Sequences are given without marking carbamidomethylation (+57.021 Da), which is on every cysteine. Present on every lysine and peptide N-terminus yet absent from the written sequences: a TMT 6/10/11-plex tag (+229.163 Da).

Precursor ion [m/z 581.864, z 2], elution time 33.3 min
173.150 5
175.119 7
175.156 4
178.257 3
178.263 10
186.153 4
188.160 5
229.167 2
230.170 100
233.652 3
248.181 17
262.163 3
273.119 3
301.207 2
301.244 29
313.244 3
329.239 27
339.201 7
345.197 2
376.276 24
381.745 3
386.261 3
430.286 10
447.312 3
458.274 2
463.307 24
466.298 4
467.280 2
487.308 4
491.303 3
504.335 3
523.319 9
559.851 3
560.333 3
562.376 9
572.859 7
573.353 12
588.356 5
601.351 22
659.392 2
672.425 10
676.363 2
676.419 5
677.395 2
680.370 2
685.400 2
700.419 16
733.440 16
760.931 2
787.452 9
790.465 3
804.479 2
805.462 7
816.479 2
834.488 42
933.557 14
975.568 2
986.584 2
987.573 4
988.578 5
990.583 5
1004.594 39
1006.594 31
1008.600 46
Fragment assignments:
376.276,y(1) +K
463.307,y(2) +S
562.376,y(3) +V
676.419,y(4) +N
733.440,y(5) +G
834.488,y(6) +T
329.239,b(1) +V
430.286,b(2) +T
487.308,b(3) +G
601.351,b(4) +N
700.419,b(5) +V
787.452,b(6) +S
659.392,y(4)-NH3
816.479,y(6)-H2O
301.244,a(1)
672.425,a(5)
572.859,precursor-H2O++
573.353,precursor-NH3++
273.119,int. TGN
230.170,cleaved tag
Hits:
- VTGNVSK [99%]
Molecular formula: C45[13C]8H93N11[15N]2O15
Backbone bonds with an ion: 6 of 6
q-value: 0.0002
Neutral mass: 1161.713 Da
Order not fixed by the main ion series: none

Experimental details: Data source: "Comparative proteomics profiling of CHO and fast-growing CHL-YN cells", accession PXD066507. Species: Cricetulus griseus. Experimental condition: tmt channels: CHO-K1-IgG cells, CHL-YN-IgG cells, lung tissue (triplicates); fraction: 12. Proteolysis was carried out with trypsin. Run on Orbitrap Fusion Lumos, fragmented with HCD.